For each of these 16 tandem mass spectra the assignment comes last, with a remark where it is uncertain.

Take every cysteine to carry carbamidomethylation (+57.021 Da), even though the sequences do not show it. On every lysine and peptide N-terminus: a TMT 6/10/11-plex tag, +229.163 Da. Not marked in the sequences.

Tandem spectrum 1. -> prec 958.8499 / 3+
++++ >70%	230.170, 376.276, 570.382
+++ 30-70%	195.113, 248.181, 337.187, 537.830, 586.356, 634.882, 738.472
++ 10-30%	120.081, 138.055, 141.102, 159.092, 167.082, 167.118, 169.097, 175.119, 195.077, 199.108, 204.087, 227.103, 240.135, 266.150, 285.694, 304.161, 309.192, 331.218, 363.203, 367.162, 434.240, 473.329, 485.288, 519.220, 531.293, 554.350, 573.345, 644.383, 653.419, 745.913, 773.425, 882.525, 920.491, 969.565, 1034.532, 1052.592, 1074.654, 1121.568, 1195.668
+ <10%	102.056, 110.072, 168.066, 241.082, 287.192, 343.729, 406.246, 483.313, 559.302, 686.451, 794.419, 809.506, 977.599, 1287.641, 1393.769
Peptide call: unassigned
Observed mass: 2873.528 Da

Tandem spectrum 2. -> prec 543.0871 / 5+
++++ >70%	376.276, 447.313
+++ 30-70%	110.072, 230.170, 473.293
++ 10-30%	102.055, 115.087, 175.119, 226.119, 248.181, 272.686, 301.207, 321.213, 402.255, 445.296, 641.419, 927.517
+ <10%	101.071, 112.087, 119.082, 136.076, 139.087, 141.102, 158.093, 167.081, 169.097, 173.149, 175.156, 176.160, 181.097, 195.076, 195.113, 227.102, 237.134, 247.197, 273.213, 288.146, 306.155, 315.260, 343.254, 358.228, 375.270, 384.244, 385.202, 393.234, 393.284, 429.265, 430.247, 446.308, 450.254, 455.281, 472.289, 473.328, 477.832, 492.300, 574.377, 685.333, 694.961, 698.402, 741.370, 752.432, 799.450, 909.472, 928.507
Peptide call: ATAPQTQHVS(ph)PMRQVEPPAK
Confidence: 0.99
Precursor mass error: -1.5 ppm | Observed mass: 2710.399 Da | Order taken from the database: P4-Q5, H8-E16
Fragment assignments:
imm Q 101.07
imm E 102.06
imm H 110.07
imm R-NH3 112.09
internal AP-CO 141.10
internal AP 169.10
internal PP 195.11
internal PQ 226.12
internal EP 227.10
cleaved tag 230.17
internal HV 237.13
y3(2+) 272.69
a1 273.21
internal MR 288.15
b1 301.21
y4(2+) 321.21
y1 376.28
b2-H2O 384.24
internal PMR 385.20
b2 402.26
a3 445.30
y2 447.31
b3-H2O 455.28
b3 473.29
y4 641.42
b5 698.40
internal PMRQVE 741.37
b6 799.45
b7 927.52
b7+i 928.51

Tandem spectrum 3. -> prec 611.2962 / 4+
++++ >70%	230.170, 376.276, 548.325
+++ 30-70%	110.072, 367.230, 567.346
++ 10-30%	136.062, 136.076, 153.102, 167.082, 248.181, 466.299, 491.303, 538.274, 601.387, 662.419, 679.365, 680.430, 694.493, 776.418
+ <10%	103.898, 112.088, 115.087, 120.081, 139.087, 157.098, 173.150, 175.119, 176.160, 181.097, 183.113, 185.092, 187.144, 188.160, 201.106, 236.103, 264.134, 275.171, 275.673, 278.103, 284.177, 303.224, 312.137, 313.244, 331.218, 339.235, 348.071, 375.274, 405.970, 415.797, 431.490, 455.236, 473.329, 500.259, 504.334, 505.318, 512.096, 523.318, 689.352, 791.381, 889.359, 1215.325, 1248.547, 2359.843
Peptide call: HVTLPSS(ph)PRSNT(ph)PMGDK
Confidence: 0.30
Competing matches: HVTLPS(ph)S(ph)PRSNTPMGDK, 0.20; HVTLPSSPRS(ph)NT(ph)PMGDK, 0.15; HVTLPSS(ph)PRS(ph)NTPMGDK, 0.15
Observed mass: 2441.156 Da
Fragment assignments, taking the likeliest candidate:
imm H 110.07
imm R-NH3 112.09
internal PS-CO 157.10
internal PS-H2O 167.08
internal PS 185.09
cleaved tag 230.17
b3-H2O(2+) 275.17
b3(2+) 284.18
a1 339.24
b1 367.23
y1 376.28
internal PRSN 455.24
b2 466.30
y2 491.30
y3 548.33
b3 567.35
b4-H2O 662.42
y4 679.37
b4 680.43
y5 776.42

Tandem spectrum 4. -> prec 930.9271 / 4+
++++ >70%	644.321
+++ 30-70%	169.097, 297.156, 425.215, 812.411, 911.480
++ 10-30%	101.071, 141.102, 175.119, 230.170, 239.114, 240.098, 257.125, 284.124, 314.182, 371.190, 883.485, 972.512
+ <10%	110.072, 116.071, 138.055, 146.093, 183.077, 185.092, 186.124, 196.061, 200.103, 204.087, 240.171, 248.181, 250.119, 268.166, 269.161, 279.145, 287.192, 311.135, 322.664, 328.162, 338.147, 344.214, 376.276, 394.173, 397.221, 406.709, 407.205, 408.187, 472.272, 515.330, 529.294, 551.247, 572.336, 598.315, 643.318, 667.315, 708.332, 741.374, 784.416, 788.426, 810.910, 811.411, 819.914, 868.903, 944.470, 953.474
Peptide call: no peptide assigned
Observed mass: 3719.679 Da

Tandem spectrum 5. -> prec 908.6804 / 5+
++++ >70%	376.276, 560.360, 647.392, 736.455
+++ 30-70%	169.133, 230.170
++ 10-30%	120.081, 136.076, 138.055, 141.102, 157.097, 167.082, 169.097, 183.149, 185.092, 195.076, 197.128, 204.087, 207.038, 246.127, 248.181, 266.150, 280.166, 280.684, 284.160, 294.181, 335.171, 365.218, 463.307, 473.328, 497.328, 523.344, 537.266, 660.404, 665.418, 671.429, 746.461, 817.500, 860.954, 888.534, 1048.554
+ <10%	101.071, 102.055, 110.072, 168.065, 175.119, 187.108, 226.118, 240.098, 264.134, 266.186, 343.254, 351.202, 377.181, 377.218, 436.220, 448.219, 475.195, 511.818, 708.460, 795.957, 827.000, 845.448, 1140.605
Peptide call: unidentified
Observed mass: 4538.366 Da

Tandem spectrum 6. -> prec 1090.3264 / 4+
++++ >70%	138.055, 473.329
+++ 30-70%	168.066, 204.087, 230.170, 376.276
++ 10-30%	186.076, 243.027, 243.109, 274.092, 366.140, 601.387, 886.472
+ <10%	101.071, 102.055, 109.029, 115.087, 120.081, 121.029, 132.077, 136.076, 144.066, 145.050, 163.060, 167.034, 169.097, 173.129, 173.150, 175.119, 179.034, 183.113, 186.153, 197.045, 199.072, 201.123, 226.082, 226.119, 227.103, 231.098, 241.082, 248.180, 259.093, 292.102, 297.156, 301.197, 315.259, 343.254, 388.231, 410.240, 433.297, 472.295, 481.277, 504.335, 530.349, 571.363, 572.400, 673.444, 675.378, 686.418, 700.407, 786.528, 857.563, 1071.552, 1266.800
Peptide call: unknown
Observed mass: 4357.276 Da

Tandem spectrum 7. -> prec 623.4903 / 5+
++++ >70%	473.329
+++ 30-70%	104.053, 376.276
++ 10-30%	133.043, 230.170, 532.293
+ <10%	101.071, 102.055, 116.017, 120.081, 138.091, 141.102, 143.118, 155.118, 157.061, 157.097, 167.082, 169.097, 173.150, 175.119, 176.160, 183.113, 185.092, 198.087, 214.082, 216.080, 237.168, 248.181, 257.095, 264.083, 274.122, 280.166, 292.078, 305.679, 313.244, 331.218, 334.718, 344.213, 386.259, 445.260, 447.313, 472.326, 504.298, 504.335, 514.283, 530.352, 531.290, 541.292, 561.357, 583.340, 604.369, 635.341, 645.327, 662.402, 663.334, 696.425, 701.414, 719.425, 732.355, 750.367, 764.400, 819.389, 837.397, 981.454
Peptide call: no confident match
Observed mass: 3112.415 Da

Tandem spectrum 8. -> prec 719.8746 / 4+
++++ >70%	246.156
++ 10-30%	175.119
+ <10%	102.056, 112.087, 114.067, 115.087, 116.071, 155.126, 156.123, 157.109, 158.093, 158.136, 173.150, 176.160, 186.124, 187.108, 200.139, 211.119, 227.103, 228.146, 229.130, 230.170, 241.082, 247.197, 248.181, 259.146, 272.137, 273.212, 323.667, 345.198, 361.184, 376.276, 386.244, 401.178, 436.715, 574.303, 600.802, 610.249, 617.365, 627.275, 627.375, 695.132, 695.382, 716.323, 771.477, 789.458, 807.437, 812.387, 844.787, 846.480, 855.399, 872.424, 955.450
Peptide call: DKS(ph)PVREPIDNLTPEERDAR selected as M+1
Confidence: 0.98
Observed mass: 2875.469 Da (M+1 peak) | Order taken from the database: K2-D10, N11-T13, P14-E15
Fragment assignments:
imm E 102.06
imm R-NH3 112.09
y1-H2O 157.11
y1-NH3 158.09
y1 175.12
internal EP 227.10
y2-H2O 228.15
y2-NH3 229.13
cleaved tag 230.17
y2 246.16
y4(2+) 259.15
internal RD 272.14
y5(2+) 323.67
b1 345.20
y3 361.18
b3-H3PO4(2+) 386.24
internal ERD 401.18
y7(2+) 436.72
y10(2+) 600.80
internal PEERD 627.28
parent-H3PO4(4+) 695.13
parent-H3PO4(4+)+i 695.38
b3-H3PO4 771.48
b10-H3PO4(2+) 789.46
b11-H3PO4(2+) 846.48
y7-NH3 855.40
y7 872.42

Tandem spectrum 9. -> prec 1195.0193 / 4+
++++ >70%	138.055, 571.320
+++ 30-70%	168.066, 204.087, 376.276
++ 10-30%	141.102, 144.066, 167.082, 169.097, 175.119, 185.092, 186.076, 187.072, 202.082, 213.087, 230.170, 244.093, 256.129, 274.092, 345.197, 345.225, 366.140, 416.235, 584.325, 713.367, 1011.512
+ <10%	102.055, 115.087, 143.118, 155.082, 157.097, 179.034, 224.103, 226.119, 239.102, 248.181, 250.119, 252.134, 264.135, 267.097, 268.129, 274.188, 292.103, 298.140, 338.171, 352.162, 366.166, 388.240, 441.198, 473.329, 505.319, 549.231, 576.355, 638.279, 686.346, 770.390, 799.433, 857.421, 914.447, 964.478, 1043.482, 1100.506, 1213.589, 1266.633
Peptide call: no confident match
Observed mass: 4776.048 Da

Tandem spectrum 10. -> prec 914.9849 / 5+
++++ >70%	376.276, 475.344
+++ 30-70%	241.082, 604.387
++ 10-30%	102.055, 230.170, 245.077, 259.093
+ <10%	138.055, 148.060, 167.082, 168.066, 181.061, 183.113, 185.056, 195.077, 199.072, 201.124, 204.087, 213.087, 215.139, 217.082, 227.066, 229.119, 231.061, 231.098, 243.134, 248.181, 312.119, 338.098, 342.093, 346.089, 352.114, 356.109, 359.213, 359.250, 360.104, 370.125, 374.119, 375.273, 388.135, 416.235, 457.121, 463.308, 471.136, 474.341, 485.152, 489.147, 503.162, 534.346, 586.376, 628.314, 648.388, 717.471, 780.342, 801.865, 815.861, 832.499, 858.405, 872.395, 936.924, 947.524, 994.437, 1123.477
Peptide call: not identified
Observed mass: 4569.888 Da

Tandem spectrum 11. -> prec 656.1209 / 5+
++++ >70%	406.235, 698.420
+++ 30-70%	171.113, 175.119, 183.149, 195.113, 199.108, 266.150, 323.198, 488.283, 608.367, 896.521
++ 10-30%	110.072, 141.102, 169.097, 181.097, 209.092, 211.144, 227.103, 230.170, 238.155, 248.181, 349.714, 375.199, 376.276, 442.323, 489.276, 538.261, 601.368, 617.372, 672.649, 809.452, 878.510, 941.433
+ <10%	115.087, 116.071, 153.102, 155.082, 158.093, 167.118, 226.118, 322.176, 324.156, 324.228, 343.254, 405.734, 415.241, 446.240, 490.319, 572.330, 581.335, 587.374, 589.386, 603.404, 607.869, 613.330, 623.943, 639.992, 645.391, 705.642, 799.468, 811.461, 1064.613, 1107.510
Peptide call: unassigned
Observed mass: 3275.568 Da

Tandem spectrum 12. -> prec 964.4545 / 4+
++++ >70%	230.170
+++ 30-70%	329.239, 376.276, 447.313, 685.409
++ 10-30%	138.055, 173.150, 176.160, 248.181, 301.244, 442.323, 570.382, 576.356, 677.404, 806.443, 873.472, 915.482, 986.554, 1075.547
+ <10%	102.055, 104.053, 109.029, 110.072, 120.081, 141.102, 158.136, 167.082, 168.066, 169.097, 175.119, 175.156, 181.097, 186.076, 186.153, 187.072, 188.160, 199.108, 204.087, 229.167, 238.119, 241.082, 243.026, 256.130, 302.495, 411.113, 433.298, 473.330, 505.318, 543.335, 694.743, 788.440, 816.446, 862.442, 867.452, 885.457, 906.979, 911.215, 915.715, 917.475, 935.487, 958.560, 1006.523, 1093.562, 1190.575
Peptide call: VLQDMGLPTGAEGRDSS(ph)KGEDS(ph)AEETEAK
Confidence: 0.60
Competing matches: VLQDMGLPTGAEGRDS(ph)SKGEDS(ph)AEETEAK, 0.25; VLQDMGLPT(ph)GAEGRDSSKGEDS(ph)AEETEAK, 0.05
Observed mass: 3853.789 Da
Fragment assignments, taking the likeliest candidate:
imm E 102.06
imm M 104.05
internal PT-H2O 181.10
internal EG 187.07
internal PT 199.11
cleaved tag 230.17
internal PTG-H2O 238.12
internal PTG 256.13
a1 301.24
b1 329.24
y1 376.28
b2 442.32
y2 447.31
b3 570.38
y3 576.36
y4 677.40
b4 685.41
y5-H2O 788.44
y5 806.44
b5 816.45
y12-H3PO4(2+) 867.45
b6 873.47
b15(2+) 885.46
y6-H2O 917.48
y6 935.49
a7 958.56
b7 986.55
y7 1006.52
y8-H3PO4 1075.55
y9-H3PO4 1190.58

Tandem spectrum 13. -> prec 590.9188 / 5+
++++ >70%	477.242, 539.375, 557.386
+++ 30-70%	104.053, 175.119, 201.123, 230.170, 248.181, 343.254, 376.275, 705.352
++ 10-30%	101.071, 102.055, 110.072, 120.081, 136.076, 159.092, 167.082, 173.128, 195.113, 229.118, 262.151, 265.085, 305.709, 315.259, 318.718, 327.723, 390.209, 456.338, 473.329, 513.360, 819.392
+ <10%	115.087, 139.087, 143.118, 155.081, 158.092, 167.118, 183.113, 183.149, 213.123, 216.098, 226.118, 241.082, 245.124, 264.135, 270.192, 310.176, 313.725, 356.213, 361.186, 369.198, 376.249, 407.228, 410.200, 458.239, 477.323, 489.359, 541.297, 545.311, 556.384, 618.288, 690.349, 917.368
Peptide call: not identified
Observed mass: 2949.558 Da

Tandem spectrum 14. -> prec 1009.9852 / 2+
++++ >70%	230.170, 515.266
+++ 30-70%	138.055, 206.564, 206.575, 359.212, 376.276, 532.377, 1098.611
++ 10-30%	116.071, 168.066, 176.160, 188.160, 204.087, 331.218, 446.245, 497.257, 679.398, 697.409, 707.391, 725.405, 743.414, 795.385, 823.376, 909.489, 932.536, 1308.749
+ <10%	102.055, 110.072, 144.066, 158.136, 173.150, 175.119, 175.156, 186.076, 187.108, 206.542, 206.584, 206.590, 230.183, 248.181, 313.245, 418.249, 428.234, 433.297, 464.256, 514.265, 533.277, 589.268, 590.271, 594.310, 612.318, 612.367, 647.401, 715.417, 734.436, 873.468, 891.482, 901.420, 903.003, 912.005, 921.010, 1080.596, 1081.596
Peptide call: ESS(ph)PIPS(ph)PTSDRK
Confidence: 0.98
Precursor mass error: +1.5 ppm | Observed mass: 2017.956 Da | Order taken from the database: S3-I5, P6-S7, P8-T9
Fragment assignments:
imm E 102.06
cleaved tag 230.17
a1 331.22
b1 359.21
y1 376.28
a2 418.25
b2-H2O 428.23
b2 446.25
b3-H3PO4 515.27
y2 532.38
b4-H3PO4 612.32
y3 647.40
b5-H3PO4 725.41
y4 734.44
a5 795.39
b5 823.38
y6 932.54
y8-H3PO4 1098.61
y10-H3PO4 1308.75

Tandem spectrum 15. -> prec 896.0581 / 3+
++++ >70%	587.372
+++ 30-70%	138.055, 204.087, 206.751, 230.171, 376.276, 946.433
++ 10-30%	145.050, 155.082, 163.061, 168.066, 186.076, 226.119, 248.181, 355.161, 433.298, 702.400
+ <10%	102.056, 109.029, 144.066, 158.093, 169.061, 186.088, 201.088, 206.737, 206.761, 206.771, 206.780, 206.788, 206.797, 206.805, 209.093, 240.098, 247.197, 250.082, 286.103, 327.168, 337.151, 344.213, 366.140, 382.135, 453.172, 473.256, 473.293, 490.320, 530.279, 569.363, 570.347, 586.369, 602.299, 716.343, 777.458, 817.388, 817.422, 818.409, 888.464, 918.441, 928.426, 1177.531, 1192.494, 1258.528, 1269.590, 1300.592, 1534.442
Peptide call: no confident match
Observed mass: 2685.152 Da

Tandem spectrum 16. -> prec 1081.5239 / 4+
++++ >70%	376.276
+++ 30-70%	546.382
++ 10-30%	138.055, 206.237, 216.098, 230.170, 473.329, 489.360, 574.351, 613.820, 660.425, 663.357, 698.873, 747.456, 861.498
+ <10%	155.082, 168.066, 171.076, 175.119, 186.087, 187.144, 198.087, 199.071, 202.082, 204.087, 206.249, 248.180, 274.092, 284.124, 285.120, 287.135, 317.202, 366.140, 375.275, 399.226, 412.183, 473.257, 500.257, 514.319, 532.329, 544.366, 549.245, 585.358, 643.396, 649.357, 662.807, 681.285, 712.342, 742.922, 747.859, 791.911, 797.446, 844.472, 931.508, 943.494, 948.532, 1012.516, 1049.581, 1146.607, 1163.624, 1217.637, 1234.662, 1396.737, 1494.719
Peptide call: no confident match
Observed mass: 4322.066 Da

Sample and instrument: The analysed material came from Homo sapiens. Data were collected on Q Exactive.